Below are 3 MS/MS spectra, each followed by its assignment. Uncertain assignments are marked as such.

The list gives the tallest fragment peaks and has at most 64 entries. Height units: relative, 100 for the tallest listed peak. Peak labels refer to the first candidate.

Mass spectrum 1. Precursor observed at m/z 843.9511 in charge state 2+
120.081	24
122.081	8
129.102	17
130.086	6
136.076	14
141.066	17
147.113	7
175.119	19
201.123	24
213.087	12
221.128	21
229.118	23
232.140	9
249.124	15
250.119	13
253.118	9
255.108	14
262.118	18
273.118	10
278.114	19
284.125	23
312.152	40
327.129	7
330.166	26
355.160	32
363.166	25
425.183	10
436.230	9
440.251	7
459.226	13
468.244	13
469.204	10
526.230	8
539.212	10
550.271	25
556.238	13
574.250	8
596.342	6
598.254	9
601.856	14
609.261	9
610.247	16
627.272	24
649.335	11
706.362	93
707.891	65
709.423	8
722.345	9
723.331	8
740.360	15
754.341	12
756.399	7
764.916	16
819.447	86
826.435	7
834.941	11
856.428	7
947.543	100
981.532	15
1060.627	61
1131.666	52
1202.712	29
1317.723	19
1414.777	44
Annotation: y_1 +R 175.119, y_2 +G 232.140, y_4 +GF 436.230, y_5 +N 550.271, y_6 +V 649.335, y_7 +G 706.362, y_8 +L 819.447, y_9 +K 947.543, y_10 +I 1060.627, y_11 +A 1131.666, y_14 +ADP 1414.777, y_14^2 707.891, y_15^2 +N 764.916, b_3 +GTN 273.118, b_6 +ADP 556.238, b_7 +A 627.272, b_8 +I 740.360, b_10 +KL 981.532, y_15-NH3^2 756.399, b_2-H2O 141.066, b_3-H2O 255.108, b_4-NH3 327.129, b_6-NH3 539.212, b_7-H2O 609.261, b_7-NH3 610.247, b_8-H2O 722.345, b_8-NH3 723.331, parent-H2O^2 834.941, internal-DP 213.087, internal-GFG 262.118, internal-ADP 284.125, internal-ADPA 355.160, Imm-F 120.081
Assignment: GTNADPAIKLGVNGFGR (60%) / GTNADAPIKLGVNGFGR (15%) / something else (25%)
Two adjacent residues could be the other way round.
Observed mass: 1685.888 Da

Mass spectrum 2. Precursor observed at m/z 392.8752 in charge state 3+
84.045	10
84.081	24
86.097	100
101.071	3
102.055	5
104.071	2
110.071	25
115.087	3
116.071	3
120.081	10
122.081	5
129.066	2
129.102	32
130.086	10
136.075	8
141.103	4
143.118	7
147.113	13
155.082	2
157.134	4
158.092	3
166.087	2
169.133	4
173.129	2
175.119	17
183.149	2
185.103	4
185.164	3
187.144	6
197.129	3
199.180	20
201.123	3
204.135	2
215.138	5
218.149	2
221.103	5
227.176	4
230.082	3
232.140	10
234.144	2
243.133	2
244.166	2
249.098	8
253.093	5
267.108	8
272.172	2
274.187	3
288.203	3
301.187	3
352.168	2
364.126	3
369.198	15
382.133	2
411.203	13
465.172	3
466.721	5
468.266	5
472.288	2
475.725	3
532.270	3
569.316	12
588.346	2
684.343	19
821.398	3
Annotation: y_1 +R 175.119, y_2 +G 232.140, y_3 +H 369.198, y_3^2 185.103, y_4 +V 468.266, y_5 +T 569.316, y_6 +D 684.343, y_7 +H 821.398, y_7^2 411.203, y_8^2 +E 475.725, y_9^2 +L 532.270, b_2 +LL 227.176, y_1-NH3 158.092, y_3-NH3 352.168, y_8-H2O^2 466.721, a_2 199.180, internal-TV-CO 173.129, internal-TV 201.123, internal-LE-CO 215.138, internal-LE 243.133, internal-EH-H2O 249.098, internal-HD 253.093, internal-EH 267.108, internal-EHD-H2O 364.126, internal-EHD 382.133, Imm-E-H2O 84.045, Imm-L/I 86.097, Imm-E 102.055, Imm-H 110.071
Assignment: LLEHDTVHGR (99%)
Source protein: Glyceraldehyde-3-phosphate dehydrogenase (PANT1444_LOCUS10262, A0A7S0EMD8)
Observed mass: 1175.604 Da

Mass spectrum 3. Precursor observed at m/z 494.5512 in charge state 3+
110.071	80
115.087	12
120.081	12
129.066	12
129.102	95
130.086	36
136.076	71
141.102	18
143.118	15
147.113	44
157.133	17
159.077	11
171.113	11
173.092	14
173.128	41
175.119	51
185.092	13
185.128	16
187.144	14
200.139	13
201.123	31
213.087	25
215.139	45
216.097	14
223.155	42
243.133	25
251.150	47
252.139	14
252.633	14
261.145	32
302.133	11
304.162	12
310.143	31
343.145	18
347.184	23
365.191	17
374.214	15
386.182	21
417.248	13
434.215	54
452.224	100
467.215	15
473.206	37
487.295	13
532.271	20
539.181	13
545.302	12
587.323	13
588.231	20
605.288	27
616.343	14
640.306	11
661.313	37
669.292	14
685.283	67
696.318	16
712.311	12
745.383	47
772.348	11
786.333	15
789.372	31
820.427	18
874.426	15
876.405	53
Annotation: y_1 +K 147.113, y_2 +M[Dioxidation] 310.143, y_3 +Y 473.206, y_4 +D 588.231, y_5 +P 685.283, y_5^2 343.145, y_6 +T 786.333, b_2 +HI 251.150, b_3 +N 365.191, b_4 +S 452.224, b_6 +PM[Oxidation] 696.318, y_1-H2O 129.102, y_1-NH3 130.086, b_3-H2O 347.184, b_4-H2O 434.215, b_8-H2O 876.405, a_2 223.155, internal-SP 185.092, internal-PD 213.087, internal-PDYM[Dioxidation] 539.181, Imm-H 110.071, Imm-Y 136.076
Assignment: HINSPM[Oxidation]TPDYM[Dioxidation]K (85%) / HINSP[Oxidation]MTPDYM[Dioxidation]K (5%)
Same sequence; the site is what is uncertain.
Source protein: Glyceraldehyde-3-phosphate dehydrogenase (PANT1444_LOCUS10262, A0A7S0EMD8)
Observed mass: 1480.632 Da

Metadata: The study isolates and characterises a virophage (PgVV-14T) that co-infects the alga Phaeocystis globosa together with the giant virus PgV-14T. Proteomics was done on purified viral particles, a virophage-only lysate, and infected versus control cells at early, middle and late infection (4, 6 and 8 h). The proteins underwent trypsin digestion. The technique used to fragment the peptides was HCD.